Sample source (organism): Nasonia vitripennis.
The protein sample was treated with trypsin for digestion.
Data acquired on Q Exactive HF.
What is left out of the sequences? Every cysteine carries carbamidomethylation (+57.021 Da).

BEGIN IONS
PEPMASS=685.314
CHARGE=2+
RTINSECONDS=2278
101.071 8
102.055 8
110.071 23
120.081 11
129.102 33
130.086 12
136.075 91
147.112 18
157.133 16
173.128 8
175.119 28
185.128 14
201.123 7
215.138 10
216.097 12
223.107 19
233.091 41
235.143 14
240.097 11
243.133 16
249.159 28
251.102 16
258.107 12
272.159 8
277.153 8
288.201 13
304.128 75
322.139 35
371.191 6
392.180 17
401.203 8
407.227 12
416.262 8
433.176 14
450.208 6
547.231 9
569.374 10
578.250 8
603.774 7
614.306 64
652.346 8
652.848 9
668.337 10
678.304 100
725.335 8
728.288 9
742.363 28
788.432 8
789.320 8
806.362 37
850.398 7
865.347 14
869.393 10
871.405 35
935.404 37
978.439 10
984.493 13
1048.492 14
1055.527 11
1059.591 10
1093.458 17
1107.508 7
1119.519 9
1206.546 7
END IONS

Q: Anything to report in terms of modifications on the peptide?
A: Yes, list oxidation on M10.

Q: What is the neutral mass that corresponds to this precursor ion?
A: It comes to 1368.613 Da, via (m/z − 1.00728) × 2.

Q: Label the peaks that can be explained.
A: 175.119 = y1 +R; 450.208 = y3 +QM(+15.99); 678.304 = y5 +PM; 806.362 = y6 +Q; 935.404 = y7 +E; 1119.519 = y9 +AL; 1206.546 = y10 +S; 603.774 = y10++; 251.102 = b2 +YS; 322.139 = b3 +A; 1048.492 = b9; 614.306 = y5-CH4SO; 742.363 = y6-CH4SO; 871.405 = y7-CH4SO; 984.493 = y8-CH4SO; 1055.527 = y9-CH4SO; 233.091 = b2-H2O; 304.128 = b3-H2O; 223.107 = a2; 157.133 = internal AL-CO; 185.128 = internal AL; 215.138 = internal LE-CO; 240.097 = internal EQ-H2O; 243.133 = internal LE; 258.107 = internal EQ; 272.159 = internal SAL; 371.191 = internal LEQ; 401.203 = internal SALE; 101.071 = Imm-Q; 102.055 = Imm-E; 136.075 = Imm-Y

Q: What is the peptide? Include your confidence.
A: YSALEQPMQM(+15.99)R, probability 85%; alternatively YSALEQPM(+15.99)QMR, probability 15%
The site of the modification is ambiguous.

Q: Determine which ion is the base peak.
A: Peak m/z 678.304 -> y5: the last 5 residues (PMQMR), charge 1+.

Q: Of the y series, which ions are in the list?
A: y1, y3, y5, y6, y7, y9 and y10.

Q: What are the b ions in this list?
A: b2, b3 and b9.

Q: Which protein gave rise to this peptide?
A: Spectrin alpha chain (A0A7M7IPM5), residues 771 to 781; it is shared, with other genes numbering 1.